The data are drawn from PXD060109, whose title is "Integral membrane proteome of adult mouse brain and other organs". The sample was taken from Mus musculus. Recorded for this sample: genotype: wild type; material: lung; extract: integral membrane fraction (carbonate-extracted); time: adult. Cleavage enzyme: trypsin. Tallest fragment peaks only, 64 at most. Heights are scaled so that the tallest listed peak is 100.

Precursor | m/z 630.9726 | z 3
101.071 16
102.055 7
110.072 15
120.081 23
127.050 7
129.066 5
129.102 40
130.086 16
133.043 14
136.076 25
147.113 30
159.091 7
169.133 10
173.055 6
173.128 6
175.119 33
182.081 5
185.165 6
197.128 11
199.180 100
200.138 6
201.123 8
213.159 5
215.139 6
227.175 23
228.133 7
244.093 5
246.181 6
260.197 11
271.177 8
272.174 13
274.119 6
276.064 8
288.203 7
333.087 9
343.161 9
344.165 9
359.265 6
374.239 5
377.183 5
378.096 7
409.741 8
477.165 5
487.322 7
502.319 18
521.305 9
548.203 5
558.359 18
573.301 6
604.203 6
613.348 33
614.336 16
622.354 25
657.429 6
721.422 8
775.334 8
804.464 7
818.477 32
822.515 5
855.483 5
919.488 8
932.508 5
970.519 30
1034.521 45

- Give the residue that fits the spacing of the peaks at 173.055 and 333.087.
  The spacing of 160.032 matches cysteine (C) with carbamidomethylation, whose residue mass is 160.031.

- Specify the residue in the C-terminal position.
  Lysine, symbol K.

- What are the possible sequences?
  1. GDC(+57.02)DGVQINNPVTFQVK | near certain

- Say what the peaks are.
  [(147.113, "y1"), (246.181, "y2"), (374.239, "y3"), (521.305, "y4"), (622.354, "y5"), (721.422, "y6"), (818.477, "y7"), (409.741, "y7 2+"), (932.508, "y8"), (173.055, "b2"), (333.087, "b3"), (604.203, "b6"), (129.102, "y1-H2O"), (130.086, "y1-NH3"), (377.183, "internal TFQ"), (573.301, "internal PVTFQ"), (101.071, "Imm-Q"), (120.081, "Imm-F"), (133.043, "Imm-C(cam)")]
Looks chimeric with: LIDDM(+15.99)VAQVLK (2+, m/z 630.85): b2 227.175, y2 260.197, y3 359.265, y4 487.322, y5 558.359, y6 657.429, y7 804.464, y8 919.488, y9 1034.521